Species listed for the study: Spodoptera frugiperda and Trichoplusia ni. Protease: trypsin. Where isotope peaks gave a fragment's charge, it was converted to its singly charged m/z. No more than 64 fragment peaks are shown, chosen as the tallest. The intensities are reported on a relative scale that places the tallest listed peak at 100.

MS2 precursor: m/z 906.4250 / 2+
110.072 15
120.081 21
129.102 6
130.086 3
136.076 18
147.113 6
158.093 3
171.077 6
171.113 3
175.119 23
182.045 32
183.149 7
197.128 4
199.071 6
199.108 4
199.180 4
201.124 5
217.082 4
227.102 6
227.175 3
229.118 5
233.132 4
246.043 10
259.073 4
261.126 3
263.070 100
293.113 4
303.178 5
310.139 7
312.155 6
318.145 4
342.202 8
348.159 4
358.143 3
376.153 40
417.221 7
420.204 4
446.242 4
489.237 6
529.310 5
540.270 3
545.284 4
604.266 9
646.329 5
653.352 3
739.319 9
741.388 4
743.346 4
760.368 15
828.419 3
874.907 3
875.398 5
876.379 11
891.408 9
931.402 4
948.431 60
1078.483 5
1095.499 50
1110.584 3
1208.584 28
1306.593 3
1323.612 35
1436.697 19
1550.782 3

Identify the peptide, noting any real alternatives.
- DM(+15.99)ILDLFGMNTQNQR (confidence 0.99)

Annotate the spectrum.
120.081 = Imm-F | 158.093 = y1-NH3+ | 175.119 = y1+ | 199.071 = b2-CH4SO+ | 199.180 = internal IL-CO | 201.124 = internal LD-CO | 227.175 = internal IL | 229.118 = internal LD | 233.132 = internal M(+15.99)I-CO | 261.126 = internal M(+15.99)I | 263.070 = b2+ | 303.178 = y2+ | 312.155 = b3-CH4SO+ | 342.202 = internal ILD | 348.159 = a3+ | 358.143 = b3-H2O+ | 376.153 = b3+ | 417.221 = y3+ | 489.237 = b4+ | 540.270 = b5-CH4SO+ | 545.284 = y4+ | 604.266 = b5+ | 646.329 = y5+ | 653.352 = b6-CH4SO+ | 743.346 = y6-NH3+ | 760.368 = y6+ | 891.408 = y7+ | 931.402 = y8-NH3+ | 948.431 = y8+ | 1078.483 = y9-NH3+ | 1095.499 = y9+ | 1208.584 = y10+ | 1306.593 = y11-NH3+ | 1323.612 = y11+ | 1436.697 = y12+

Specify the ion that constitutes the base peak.
The annotation at m/z 263.070 is b2+, which stands for the first 2 residues (DM), charge 1+.

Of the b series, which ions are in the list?
b2, b3, b4 and b5.

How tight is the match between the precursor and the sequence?
theoretical_mz=906.4244; error=+0.7 ppm.